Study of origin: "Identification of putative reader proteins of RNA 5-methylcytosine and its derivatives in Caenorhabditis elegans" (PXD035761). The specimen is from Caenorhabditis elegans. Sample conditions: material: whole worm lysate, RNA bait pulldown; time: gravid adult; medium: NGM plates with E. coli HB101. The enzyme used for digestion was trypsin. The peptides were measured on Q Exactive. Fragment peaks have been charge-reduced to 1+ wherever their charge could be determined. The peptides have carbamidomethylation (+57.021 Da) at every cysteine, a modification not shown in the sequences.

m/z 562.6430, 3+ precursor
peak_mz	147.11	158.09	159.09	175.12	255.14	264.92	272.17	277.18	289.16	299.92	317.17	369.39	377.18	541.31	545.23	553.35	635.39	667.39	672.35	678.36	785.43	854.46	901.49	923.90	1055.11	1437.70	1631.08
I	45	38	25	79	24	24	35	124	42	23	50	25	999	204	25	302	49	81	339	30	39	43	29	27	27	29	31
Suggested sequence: RAVVN[+0.9840]MISFNPIAPR
Match probability: 90%
Chemical formula: C75H124N22O20S; Calculated mass: 1684.9083 Da; Precursor error: -0.7 ppm; Bonds covered: 7 of 14; Precursor neutral mass: 1684.907 Da
Assigned peaks:
| m/z | ion |
|---|---|
| 672.35 | b6 |
| 553.35 | y5 |
| 541.31 | b5 |
| 277.18 | y5++ |
| 667.39 | y6 |
| 175.12 | y1 |
| 854.46 | b8-H2O |
| 785.43 | b7 |
| 158.09 | y1-NH3 |
| 272.17 | y2 |
| 901.49 | y8 |
| 255.14 | y2-NH3 |